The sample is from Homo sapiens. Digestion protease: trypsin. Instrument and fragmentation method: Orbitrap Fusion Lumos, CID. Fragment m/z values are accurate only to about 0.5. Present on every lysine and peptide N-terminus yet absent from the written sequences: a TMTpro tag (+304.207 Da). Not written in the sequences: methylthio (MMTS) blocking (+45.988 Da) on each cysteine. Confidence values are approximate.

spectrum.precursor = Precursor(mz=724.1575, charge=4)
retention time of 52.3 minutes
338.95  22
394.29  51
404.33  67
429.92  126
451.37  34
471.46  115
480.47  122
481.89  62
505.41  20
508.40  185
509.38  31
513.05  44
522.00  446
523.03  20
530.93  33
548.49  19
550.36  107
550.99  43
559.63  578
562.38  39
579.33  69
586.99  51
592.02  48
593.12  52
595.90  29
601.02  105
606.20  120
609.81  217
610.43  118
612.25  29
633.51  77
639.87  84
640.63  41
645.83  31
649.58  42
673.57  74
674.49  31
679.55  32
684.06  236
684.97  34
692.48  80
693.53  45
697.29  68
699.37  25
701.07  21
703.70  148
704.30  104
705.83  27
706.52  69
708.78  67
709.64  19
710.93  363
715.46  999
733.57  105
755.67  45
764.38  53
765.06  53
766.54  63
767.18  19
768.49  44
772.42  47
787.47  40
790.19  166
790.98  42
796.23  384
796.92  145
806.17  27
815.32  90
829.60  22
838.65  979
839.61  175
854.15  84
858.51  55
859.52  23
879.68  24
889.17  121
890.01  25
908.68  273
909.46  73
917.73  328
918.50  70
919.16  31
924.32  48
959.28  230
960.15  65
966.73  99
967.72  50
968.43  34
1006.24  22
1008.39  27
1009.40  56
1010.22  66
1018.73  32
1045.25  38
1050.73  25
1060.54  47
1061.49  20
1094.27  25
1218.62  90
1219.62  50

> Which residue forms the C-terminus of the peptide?
K (lysine).

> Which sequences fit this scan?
{"VTGPQATTGTPLVTM[+15.9949]RPASQAGK": "very strong"}

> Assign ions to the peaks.
b1 (404.33), b6(2+) (429.92), y1 (451.37), b7(2+) (480.47), b2 (505.41), y2 (508.40), y2 isotope (509.38), y3 (579.33), b10(2+) (609.81), y10(2+) (684.06), y11(2+) (733.57), b5 (787.47), y12(2+) (790.19), b14(2+) (815.32), y13(2+) (838.65), b6 (858.51), b6 isotope (859.52), y14(2+) (889.17), y15-H2O(2+) (908.68), y15(2+) (917.73), y16-H2O(2+) or b7 (959.28), b16(2+) (966.73), b8 (1060.54), b8 isotope (1061.49), b10 (1218.62), b10 isotope (1219.62)

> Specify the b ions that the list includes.
b1, b2, b5, b6, b7, b8, b10, b14 and b16.